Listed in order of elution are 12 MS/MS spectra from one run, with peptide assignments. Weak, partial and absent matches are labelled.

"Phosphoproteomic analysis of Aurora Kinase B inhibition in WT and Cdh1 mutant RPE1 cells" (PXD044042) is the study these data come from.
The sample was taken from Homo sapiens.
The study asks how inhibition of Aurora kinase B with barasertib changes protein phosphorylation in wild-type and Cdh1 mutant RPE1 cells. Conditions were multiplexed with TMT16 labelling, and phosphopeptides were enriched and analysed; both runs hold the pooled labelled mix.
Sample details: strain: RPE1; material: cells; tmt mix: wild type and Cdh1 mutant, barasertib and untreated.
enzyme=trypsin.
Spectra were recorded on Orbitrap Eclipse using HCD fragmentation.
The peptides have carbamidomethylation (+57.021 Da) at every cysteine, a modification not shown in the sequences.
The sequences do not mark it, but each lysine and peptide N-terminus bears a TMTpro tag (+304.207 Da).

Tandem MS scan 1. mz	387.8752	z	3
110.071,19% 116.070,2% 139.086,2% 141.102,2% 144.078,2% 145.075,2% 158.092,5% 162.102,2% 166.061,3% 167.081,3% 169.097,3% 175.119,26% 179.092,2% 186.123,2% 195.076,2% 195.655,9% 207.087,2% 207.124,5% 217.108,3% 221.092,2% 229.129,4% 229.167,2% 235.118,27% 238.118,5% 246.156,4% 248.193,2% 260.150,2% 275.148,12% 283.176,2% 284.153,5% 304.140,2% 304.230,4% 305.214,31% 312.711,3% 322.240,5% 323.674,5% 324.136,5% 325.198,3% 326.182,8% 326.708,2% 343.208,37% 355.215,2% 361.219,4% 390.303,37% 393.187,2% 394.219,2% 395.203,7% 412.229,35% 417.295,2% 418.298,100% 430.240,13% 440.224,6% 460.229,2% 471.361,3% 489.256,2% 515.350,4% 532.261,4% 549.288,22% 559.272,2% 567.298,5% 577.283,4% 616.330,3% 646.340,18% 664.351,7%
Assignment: IPHS(+79.97)PAR (confidence 99%)
Elemental formula: C42[13C]7H82N13[15N]2O15P
Calculated monoisotopic mass: 1160.6028 Da
Precursor mass error: +0.8 ppm
Order taken from the database: none
Ions assigned:
b1: 418.30
a1: 390.30
y3: 343.21
y4-H3PO4: 412.23
cleaved tag: 305.21
PH internal: 235.12
y1: 175.12
y5-H3PO4: 549.29
immonium H: 110.07
y6-H3PO4: 646.34
y5-H3PO4^2: 275.15
y3-NH3: 326.18
y6-H3PO4^2: 323.67
y5^2: 324.14
PH-CO internal: 207.12
y1-NH3: 158.09
b2: 515.35
y2: 246.16
b4-H3PO4^2: 361.22
y2-NH3: 229.13
y3-H2O: 325.20
PA internal: 169.10
precursor-H3PO4^3: 355.22
PA-CO internal: 141.10
b3^2: 326.71

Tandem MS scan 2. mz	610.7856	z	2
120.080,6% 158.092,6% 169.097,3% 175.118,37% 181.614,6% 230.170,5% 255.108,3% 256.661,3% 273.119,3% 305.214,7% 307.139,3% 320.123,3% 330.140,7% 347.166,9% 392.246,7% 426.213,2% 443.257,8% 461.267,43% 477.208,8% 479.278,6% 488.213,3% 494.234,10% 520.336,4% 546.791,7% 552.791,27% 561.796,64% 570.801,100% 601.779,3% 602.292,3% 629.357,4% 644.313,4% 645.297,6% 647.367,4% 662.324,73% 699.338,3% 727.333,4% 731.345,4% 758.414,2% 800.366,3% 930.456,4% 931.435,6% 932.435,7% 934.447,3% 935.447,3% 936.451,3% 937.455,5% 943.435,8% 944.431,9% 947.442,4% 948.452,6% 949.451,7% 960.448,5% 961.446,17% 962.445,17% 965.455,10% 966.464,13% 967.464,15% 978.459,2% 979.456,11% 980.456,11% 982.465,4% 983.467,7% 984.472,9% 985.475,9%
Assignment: SS(+79.97)PAFGDR (confidence 99%)
Elemental formula: C43[13C]7H79N12[15N]2O19P
Calculated monoisotopic mass: 1219.5559 Da
Precursor mass error: +0.6 ppm
Order taken from the database: P3-A4, G6-D7
Ions assigned:
y6: 662.32
precursor-H3PO4^2: 561.80
b2-H3PO4: 461.27
y1: 175.12
y4: 494.23
y3: 347.17
y4-NH3: 477.21
cleaved tag: 305.21
b1: 392.25
y3-NH3: 330.14
immonium F: 120.08
y1-NH3: 158.09
y6-NH3: 645.30
b4: 727.33
y6-H2O: 644.31
y7-H3PO4: 731.35
b4-H3PO4: 629.36
y2-NH3: 273.12
PA internal: 169.10
FGD internal: 320.12
precursor-H2O^2: 601.78
a4: 699.34
PAFGD internal: 488.21

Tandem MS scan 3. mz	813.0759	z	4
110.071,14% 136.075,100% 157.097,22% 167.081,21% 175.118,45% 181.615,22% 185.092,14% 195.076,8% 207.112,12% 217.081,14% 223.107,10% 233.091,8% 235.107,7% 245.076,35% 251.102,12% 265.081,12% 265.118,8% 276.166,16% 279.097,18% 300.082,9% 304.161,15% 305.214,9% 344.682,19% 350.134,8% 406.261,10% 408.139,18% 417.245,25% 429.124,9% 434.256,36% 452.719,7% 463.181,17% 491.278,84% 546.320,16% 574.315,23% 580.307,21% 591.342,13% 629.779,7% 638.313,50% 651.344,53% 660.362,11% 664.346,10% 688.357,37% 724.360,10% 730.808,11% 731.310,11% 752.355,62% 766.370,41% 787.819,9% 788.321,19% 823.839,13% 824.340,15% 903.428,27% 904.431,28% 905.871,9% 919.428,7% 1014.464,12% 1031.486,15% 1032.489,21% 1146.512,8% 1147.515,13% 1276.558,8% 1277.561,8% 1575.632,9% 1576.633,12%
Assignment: EGM(+15.99)NPSYDEYADS(+79.97)DEDQHDAYLER (confidence 80%) or EGM(+15.99)NPS(+79.97)YDEYADSDEDQHDAYLER (confidence 10%)
Localization is not certain.
Ions assigned for the first candidate:
immonium Y: 136.08
b2: 491.28
b4: 752.36
y5: 651.34
b3: 638.31
y1: 175.12
y6: 766.37
b4-CH4SO: 688.36
b1: 434.26
DE internal: 245.08
y7 isotope: 904.43
y7: 903.43
y3: 417.25
b3-CH4SO: 574.32
PS-CO internal: 157.10
y4: 580.31
PS-H2O internal: 167.08
YDE internal: 408.14
YD internal: 279.10
PSYD internal: 463.18
y2: 304.16
y8: 1031.49
PS internal: 185.09
immonium H: 110.07
DE-CO internal: 217.08
YA-CO internal: 207.11
SY internal: 251.10
y8-NH3: 1014.46
a1: 406.26
a4: 724.36
SY-CO internal: 223.11
y13-H3PO4^2: 787.82
cleaved tag: 305.21
SY-H2O internal: 233.09
YAD internal: 350.13
y9: 1146.51
YA internal: 235.11

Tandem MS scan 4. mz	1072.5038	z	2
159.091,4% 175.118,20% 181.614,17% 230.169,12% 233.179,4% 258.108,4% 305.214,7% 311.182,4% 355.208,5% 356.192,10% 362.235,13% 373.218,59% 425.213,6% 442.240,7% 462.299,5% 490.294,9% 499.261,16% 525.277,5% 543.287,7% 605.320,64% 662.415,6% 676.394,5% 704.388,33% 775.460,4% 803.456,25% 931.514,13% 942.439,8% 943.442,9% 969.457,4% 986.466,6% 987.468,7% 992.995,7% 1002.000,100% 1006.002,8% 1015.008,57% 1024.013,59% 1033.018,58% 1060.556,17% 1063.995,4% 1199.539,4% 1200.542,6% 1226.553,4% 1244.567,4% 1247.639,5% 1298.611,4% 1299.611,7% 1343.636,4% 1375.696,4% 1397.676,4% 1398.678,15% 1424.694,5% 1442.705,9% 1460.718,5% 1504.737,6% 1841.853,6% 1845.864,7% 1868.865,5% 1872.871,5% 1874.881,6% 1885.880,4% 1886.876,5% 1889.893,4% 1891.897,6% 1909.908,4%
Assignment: GQDVVQEWQETS(+79.97)PTR (confidence 98%)
Elemental formula: C82[13C]7H140N23[15N]2O34P
Calculated monoisotopic mass: 2142.9908 Da
Precursor mass error: +1.1 ppm
Order taken from the database: W8-S12, P13-T14
Ions assigned:
b3: 605.32
y3: 373.22
b4: 704.39
b5: 803.46
y1: 175.12
b7: 1060.56
b1: 362.24
b6: 931.51
y3-NH3: 356.19
b2: 490.29
y5-H3PO4: 543.29
y4-H3PO4: 442.24
cleaved tag: 305.21
y8-H3PO4 isotope: 987.47
y8-H3PO4: 986.47
a4: 676.39
y3-H2O: 355.21
a2: 462.30
precursor-NH3^2: 1064.00
immonium W: 159.09
a5: 775.46

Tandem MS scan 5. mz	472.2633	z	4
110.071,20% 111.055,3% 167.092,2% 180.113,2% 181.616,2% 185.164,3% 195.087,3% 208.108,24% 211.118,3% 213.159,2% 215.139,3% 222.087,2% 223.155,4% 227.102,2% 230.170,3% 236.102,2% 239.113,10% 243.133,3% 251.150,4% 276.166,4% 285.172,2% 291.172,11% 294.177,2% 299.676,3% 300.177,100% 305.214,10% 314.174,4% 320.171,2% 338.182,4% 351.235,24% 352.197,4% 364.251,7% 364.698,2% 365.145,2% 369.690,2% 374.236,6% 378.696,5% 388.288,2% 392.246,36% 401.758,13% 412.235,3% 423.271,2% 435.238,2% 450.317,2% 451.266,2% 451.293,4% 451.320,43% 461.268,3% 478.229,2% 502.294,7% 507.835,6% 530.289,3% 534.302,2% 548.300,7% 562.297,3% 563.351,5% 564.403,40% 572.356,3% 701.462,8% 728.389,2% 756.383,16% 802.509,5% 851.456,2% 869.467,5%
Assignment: SSS(+79.97)PELVTHLK (confidence 90%) or SS(+79.97)SPELVTHLK (confidence 10%)
Localization is not certain.
Elemental formula: C68[13C]14H139N16[15N]4O27P
Calculated monoisotopic mass: 1885.0207 Da
Precursor mass error: +1.8 ppm
Order taken from the database: S2-P4
Ions assigned for the first candidate:
y1: 451.32
y2: 564.40
b1: 392.25
y3^2: 351.24
immonium H: 110.07
y4^2: 401.76
cleaved tag: 305.21
TH internal: 239.11
y3: 701.46
b3-H3PO4: 548.30
a1: 364.25
y6^2: 507.84
y7-H2O^2: 563.35
y4: 802.51
HL-CO internal: 223.16
y5^2: 451.29
HL internal: 251.15
VTH internal: 338.18
THL internal: 352.20
EL-CO internal: 215.14
TH-CO internal: 211.12
y7^2: 572.36
EL internal: 243.13
b2-H2O: 461.27
LV-CO internal: 185.16
LVTH internal: 451.27
PE internal: 227.10
VTH-H2O internal: 320.17
LV internal: 213.16

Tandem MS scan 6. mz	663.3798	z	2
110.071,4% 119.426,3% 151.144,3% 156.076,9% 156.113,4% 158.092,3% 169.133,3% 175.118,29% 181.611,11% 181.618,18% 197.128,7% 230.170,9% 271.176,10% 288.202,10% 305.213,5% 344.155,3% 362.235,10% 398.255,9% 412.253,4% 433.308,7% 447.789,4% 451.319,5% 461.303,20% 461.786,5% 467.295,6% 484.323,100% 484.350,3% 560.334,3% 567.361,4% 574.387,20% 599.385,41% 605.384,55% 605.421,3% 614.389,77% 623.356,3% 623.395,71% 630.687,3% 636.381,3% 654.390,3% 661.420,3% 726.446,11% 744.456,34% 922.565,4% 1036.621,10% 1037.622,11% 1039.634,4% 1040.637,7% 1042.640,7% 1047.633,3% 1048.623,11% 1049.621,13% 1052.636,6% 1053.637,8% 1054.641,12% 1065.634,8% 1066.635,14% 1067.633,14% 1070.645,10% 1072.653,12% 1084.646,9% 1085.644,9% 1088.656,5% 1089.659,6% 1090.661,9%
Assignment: GVIST(+79.97)PVIR (confidence 99%)
Elemental formula: C50[13C]7H102N13[15N]2O18P
Calculated monoisotopic mass: 1324.7440 Da
Precursor mass error: +0.8 ppm
Order taken from the database: P6-V7
Ions assigned:
y4: 484.32
precursor-H3PO4^2: 614.39
b5-H3PO4: 744.46
y1: 175.12
b3: 574.39
b2: 461.30
b1: 362.24
y2: 288.20
y2-NH3: 271.18
PV internal: 197.13
a2: 433.31
y4-NH3: 467.30
cleaved tag: 305.21
y5-H3PO4: 567.36
y1-NH3: 158.09
PV-CO internal: 169.13
b4: 661.42
y6-H3PO4: 654.39

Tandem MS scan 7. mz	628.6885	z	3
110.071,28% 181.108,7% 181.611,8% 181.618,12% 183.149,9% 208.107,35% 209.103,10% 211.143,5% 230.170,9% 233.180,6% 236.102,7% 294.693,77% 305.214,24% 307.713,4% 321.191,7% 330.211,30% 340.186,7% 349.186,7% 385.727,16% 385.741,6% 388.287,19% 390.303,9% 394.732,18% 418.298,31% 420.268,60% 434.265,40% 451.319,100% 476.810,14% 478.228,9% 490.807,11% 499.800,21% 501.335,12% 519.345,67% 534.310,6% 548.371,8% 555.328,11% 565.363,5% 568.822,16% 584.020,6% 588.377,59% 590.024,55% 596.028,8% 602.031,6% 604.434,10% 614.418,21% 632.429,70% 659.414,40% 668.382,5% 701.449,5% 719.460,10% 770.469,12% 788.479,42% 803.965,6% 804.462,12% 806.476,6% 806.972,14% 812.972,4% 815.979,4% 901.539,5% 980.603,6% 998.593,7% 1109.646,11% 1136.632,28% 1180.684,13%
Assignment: LTISS(+79.97)PLEAHK (confidence 99%)
Elemental formula: C69[13C]14H141N16[15N]4O26P
Calculated monoisotopic mass: 1883.0415 Da
Precursor mass error: +1.2 ppm
Order taken from the database: none
Ions assigned:
y1: 451.32
y2^2: 294.69
b3: 632.43
b2: 519.35
y2: 588.38
b5-H3PO4: 788.48
y3: 659.41
b1: 418.30
y3^2: 330.21
immonium H: 110.07
cleaved tag: 305.21
y6^2: 499.80
b3-H2O: 614.42
y4^2: 394.73
y4-H2O^2: 385.73
b2-H2O: 501.34
a3: 604.43
b4: 719.46
AH internal: 209.10
PL-CO internal: 183.15
a1: 390.30
precursor-H3PO4^3: 596.03
PLE internal: 340.19
y6: 998.59
AH-CO internal: 181.11
y7-H3PO4^2: 534.31
b4-H2O: 701.45
y5: 901.54
PL internal: 211.14
b10-H3PO4^2: 668.38

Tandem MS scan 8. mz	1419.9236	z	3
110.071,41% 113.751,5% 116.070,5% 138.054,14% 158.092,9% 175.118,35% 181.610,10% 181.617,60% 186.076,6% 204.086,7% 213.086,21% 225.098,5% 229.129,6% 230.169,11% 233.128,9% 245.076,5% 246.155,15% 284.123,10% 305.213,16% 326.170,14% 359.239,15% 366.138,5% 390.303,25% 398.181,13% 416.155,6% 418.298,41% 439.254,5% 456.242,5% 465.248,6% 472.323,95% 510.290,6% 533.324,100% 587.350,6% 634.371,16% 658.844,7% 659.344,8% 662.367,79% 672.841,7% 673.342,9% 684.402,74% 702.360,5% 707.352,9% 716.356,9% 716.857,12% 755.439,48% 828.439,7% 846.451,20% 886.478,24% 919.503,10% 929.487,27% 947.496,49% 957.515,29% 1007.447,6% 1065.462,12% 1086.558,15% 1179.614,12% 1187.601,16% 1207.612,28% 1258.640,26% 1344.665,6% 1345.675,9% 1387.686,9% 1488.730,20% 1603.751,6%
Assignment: IDEPSTPYHSM(+15.99)M(+15.99)GDDEDACS(+79.97)DTEATEAMAPDILAR (confidence 50%) or IDEPSTPYHS(+79.97)M(+15.99)M(+15.99)GDDEDACSDTEATEAMAPDILAR (confidence 45%)
Localization is not certain.
Ions assigned for the first candidate:
b2: 533.32
y4: 472.32
b3: 662.37
y6: 684.40
b6: 947.50
y7: 755.44
b1: 418.30
immonium H: 110.07
y1: 175.12
y9: 957.52
b8: 1207.61
b6-H2O: 929.49
y12: 1258.64
a1: 390.30
y8: 886.48
PD internal: 213.09
y14: 1488.73
b5: 846.45
a3: 634.37
y11: 1187.60
cleaved tag: 305.21
y3: 359.24
y2: 246.16
y10: 1086.56
PDI internal: 326.17
PYH internal: 398.18
a8: 1179.61
b10^2 isotope: 716.86
a6: 919.50
APD internal: 284.12
b10-H2O^2: 707.35
b10^2: 716.36
b9^2 isotope: 673.34
y1-NH3: 158.09
y13: 1387.69
b9 isotope: 1345.68
b5-H2O: 828.44
b9^2: 672.84
b9: 1344.67
y5: 587.35
PDILA internal: 510.29
y15: 1603.75
y2-NH3: 229.13
DE internal: 245.08
PDIL internal: 439.25
HS internal: 225.10

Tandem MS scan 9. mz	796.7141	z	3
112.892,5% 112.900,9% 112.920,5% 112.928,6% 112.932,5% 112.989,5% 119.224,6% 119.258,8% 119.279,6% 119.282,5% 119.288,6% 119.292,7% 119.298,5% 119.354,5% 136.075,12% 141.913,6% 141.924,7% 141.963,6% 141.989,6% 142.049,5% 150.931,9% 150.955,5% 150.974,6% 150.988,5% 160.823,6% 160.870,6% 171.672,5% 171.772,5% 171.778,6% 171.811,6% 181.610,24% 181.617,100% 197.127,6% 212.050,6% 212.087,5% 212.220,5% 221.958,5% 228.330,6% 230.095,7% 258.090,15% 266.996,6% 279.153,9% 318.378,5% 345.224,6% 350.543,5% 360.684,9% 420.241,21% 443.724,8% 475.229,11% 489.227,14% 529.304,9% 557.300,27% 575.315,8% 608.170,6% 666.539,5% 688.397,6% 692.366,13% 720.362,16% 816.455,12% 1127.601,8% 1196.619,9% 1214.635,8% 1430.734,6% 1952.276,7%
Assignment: DHYPCVSS(+79.97)LEQLTELGR (confidence 85%) or DHYPCVS(+79.97)SLEQLTELGR (confidence 15%)
Localization is not certain.
Elemental formula: C93[13C]7H160N25[15N]2O36PS
Calculated monoisotopic mass: 2387.1153 Da
Precursor mass error: +2.2 ppm
Order taken from the database: P4-C5, V6-E10, T13-E14, L15-R17
Ions assigned for the first candidate:
b2: 557.30
b1: 420.24
b3: 720.36
b5^2: 489.23
a3: 692.37
y7: 816.46
immonium Y: 136.08
b2^2: 279.15
b3^2: 360.68
a2: 529.30
y10-H3PO4: 1127.60
y11-H3PO4: 1214.64
y5: 575.32
y6: 688.40
y3: 345.22

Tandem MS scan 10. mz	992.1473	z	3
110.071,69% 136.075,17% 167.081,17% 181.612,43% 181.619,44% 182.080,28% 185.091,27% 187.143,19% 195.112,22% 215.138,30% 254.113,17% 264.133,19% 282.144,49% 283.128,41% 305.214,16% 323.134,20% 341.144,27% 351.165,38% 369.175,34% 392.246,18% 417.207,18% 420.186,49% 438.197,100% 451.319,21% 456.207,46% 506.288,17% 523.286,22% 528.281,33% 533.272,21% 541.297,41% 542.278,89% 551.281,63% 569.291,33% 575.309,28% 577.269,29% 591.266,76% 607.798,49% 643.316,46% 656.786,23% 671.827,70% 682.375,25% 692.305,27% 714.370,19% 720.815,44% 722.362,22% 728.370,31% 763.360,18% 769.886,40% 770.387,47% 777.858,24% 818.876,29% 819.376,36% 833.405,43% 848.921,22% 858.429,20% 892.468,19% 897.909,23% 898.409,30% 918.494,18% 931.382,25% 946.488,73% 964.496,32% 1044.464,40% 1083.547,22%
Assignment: SNS(+79.97)SGNLHMAGLTASPTPPSSSIITY (confidence 70%) or SNSS(+79.97)GNLHMAGLTASPTPPSSSIITY (confidence 30%)
Localization is not certain.
Ions assigned for the first candidate:
b8-H3PO4^2: 542.28
b8^2: 591.27
b7-H3PO4: 946.49
b11-H3PO4^2: 671.83
immonium H: 110.07
PPS internal: 282.14
b9-H3PO4^2: 607.80
y7: 770.39
PPSSS internal: 456.21
b10-H3PO4^2: 643.32
b11^2: 720.82
b6-H3PO4: 833.41
y2: 283.13
b7: 1044.46
b13-H2O^2 isotope: 819.38
PPSS internal: 369.18
PPSSSI internal: 569.29
y9: 964.50
b12-H3PO4^2: 728.37
LT internal: 215.14
b15-NH3^2: 898.41
b13-H2O^2: 818.88
b3-H3PO4: 575.31
y1: 182.08
b10^2: 692.31
SP internal: 185.09
b6: 931.38
b15-H2O^2: 897.91
b9^2: 656.79
b8-H3PO4: 1083.55
PP internal: 195.11
PPS-H2O internal: 264.13
LT-CO internal: 187.14
b1: 392.25
immonium Y: 136.08
SP-H2O internal: 167.08
b2: 506.29
cleaved tag: 305.21

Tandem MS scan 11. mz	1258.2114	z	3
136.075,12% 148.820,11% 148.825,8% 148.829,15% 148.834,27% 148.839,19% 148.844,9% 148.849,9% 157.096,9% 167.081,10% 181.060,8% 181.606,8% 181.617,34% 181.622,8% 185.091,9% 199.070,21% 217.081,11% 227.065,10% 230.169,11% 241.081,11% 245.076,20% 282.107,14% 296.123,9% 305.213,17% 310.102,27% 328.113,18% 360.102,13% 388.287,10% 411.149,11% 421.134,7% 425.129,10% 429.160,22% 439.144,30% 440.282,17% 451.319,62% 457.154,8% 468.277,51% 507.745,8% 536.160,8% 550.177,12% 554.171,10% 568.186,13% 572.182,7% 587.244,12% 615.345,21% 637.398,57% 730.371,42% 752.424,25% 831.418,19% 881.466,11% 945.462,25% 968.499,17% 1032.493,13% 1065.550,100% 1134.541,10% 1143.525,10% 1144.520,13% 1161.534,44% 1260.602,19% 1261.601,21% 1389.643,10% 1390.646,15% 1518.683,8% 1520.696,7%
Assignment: YFDTNSEVEEES(+79.97)EEDEDYIPSEDWK (confidence 70%) or YFDTNSEVEEESEEDEDY(+79.97)IPSEDWK (confidence 25%)
Localization is not certain.
Ions assigned for the first candidate:
y6: 1065.55
y1: 451.32
y2: 637.40
b1: 468.28
b7: 1161.53
b3: 730.37
y3: 752.42
b5: 945.46
PSED internal: 429.16
b2: 615.35
DT-H2O internal: 199.07
b8 isotope: 1261.60
ED internal: 245.08
b8: 1260.60
b4: 831.42
a1: 440.28
y5: 968.50
cleaved tag: 305.21
b9 isotope: 1390.65
b6: 1032.49
b7-H2O isotope: 1144.52
DED internal: 360.10
immonium Y: 136.08
DT internal: 217.08
y4: 881.47
PS-H2O internal: 167.08
b7-H2O: 1143.53
b9: 1389.64
ED-H2O internal: 227.07
PS-CO internal: 157.10
PS internal: 185.09
b10: 1518.68

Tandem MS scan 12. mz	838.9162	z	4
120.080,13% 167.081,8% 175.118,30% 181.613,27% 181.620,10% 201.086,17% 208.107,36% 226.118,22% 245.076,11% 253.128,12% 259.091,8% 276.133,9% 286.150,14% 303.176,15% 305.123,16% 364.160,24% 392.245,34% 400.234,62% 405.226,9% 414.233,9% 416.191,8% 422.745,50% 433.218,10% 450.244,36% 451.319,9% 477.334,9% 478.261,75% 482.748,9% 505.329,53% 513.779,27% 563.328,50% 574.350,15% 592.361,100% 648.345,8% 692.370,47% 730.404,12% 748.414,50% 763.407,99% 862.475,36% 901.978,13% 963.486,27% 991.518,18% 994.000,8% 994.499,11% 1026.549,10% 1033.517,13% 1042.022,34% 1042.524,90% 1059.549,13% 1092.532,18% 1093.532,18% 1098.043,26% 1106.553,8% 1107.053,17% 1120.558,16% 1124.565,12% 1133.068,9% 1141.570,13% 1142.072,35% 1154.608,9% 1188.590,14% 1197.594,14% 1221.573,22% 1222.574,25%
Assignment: SLSSS(+79.97)PQAQPPRPAELSDEEVAELFQR (confidence 65%) or SLSS(+79.97)SPQAQPPRPAELSDEEVAELFQR (confidence 30%)
Localization is not certain.
Ions assigned for the first candidate:
b3: 592.36
y6: 763.41
b2: 505.33
b5-H3PO4: 748.41
y4: 563.33
y5: 692.37
y7: 862.48
y3: 450.24
y20^2 isotope: 1142.07
y18^2: 1042.02
b1: 392.25
y1: 175.12
PQ internal: 226.12
y8: 991.52
AE internal: 201.09
y9: 1120.56
b3-H2O: 574.35
y2: 303.18
y2-NH3: 286.15
immonium F: 120.08
y20^2: 1141.57
y18-NH3^2: 1033.52
DE internal: 245.08
y3-NH3: 433.22
FQ internal: 276.13
a2: 477.33
EE internal: 259.09
PPRPAE internal: 648.35